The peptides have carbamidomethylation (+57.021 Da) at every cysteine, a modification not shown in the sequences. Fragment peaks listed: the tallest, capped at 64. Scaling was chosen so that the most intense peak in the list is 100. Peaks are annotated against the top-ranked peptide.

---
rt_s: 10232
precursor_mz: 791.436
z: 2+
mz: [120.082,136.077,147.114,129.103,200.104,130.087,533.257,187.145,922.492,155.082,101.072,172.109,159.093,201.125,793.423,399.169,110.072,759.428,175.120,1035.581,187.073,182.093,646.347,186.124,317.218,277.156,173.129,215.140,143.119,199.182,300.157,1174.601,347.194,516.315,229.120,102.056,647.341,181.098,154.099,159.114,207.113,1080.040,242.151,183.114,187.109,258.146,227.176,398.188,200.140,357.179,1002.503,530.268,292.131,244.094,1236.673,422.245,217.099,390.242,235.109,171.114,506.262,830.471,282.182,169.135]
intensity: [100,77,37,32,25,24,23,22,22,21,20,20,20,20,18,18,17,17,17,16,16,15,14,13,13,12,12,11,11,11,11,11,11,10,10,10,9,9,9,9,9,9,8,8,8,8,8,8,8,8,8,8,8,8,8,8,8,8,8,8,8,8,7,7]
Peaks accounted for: y1 +K 147.114; y3 +AE 347.194; y5 +AD 533.257; y6 +I 646.347; y7 +L 759.428; y8 +Y 922.492; y9 +L 1035.581; b2 +QA 200.104; y1-H2O 129.103; y1-NH3 130.087; y2-H2O 258.146; b2-H2O 182.093; b5-NH3 530.268; a1 101.072; a2 172.109; int(SL-CO) 173.129; int(SL-H2O) 183.114; int(AD) 187.073; int(LL-CO) 199.182; int(SL) 201.125; int(FS-CO) 207.113; int(FS-H2O) 217.099; int(LL) 227.176; int(FS) 235.109; int(LY) 277.156; int(IAD) 300.157; int(LLY) 390.242; Imm-E 102.056; Imm-F 120.082; Imm-Y 136.077
Interpretation: QAFSLLYLIADAEK
Confidence in the match: almost certain, 99%
Modified residues: none; Formula: C74H116N16O22; Theoretical neutral mass: 1580.8450 Da; Explained intensity: 62%; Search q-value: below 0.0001; Order not shown by the fragments: Q1-A2, F3-L5, A10-D11, A12-E13

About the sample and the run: Biological source: Candida albicans. Sample details: material: isolated mitochondria; extract: FASP trypsin digest. Proteolysis was carried out with trypsin. Data were collected with HCD fragmentation on LTQ Orbitrap Elite.